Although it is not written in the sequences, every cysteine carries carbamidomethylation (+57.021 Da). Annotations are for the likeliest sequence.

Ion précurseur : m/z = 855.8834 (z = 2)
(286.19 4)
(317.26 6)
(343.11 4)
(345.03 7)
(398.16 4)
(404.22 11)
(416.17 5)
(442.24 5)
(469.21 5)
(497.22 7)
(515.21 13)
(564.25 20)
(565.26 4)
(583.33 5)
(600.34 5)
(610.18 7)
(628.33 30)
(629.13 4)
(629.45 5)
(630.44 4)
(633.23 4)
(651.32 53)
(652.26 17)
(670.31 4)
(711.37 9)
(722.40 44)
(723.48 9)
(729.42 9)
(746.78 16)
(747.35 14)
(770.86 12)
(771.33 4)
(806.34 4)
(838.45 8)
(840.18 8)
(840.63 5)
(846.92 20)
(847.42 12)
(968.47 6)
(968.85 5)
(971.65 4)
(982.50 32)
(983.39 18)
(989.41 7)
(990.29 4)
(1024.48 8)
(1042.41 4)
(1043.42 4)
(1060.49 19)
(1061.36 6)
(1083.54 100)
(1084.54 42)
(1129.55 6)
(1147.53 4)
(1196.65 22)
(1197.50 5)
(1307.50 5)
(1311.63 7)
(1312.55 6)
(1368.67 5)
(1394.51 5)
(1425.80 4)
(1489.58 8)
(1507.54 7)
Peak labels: 317.26: y3 +LGK | 404.22: y4 +S | 564.25: y5 +C | 651.32: y6 +S | 722.40: y7 +A | 982.50: y9 +EM | 1083.54: y10 +T | 1196.65: y11 +I | 1311.63: y12 +D | 1368.67: y13 +G | 1425.80: y14 +G | 770.86: y15 2+ +D | 806.34: y16 2+ +A | 286.19: b3 +VAD | 343.11: b4 +G | 515.21: b6 +GD | 628.33: b7 +I | 729.42: b8 +T | 989.41: b10 +EM | 1060.49: b11 +A | 1147.53: b12 +S | 1307.50: b13 +C | 1394.51: b14 +S | 1507.54: b15 +L | 633.23: y6-H2O | 497.22: b6-H2O | 610.18: b7-H2O | 711.37: b8-H2O | 1042.41: b11-H2O | 1043.42: b11-NH3 | 1129.55: b12-H2O | 1489.58: b15-H2O | 600.34: a7 | 846.92: precursor-H2O 2+ | 565.26: y5 13C | 629.13: b7 13C | 652.26: y6 13C | 723.48: y7 13C | 983.39: y9 13C | 990.29: b10 13C | 1061.36: b11 13C | 1084.54: y10 13C | 1197.50: y11 13C | 1312.55: y12 13C
Top candidate: VADGGDITEMASCSLGK [99%]
Precursor error: -4.6 ppm
Explained intensity: 82%
Bond coverage: 14 of 16
Protein match: Intraflagellar transport protein 122 homolog (AB1Y20_010272, A0AB34K4D8)
Taxon: Prymnesium parvum
Neutral mass: 1709.752 Da
Order not shown by the fragments: E9-M10, G16-K17

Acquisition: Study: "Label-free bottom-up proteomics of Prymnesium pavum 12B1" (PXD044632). The sample comes from Prymnesium parvum. Sample conditions: strain: 12B1; material: lyophilized cell pellet; extract: tryptic peptides (urea/SDS lysate). The digest was prepared with trypsin. Instrument: Orbitrap Fusion (fragmentation by CID). Fragment tolerance: 0.5 m/z.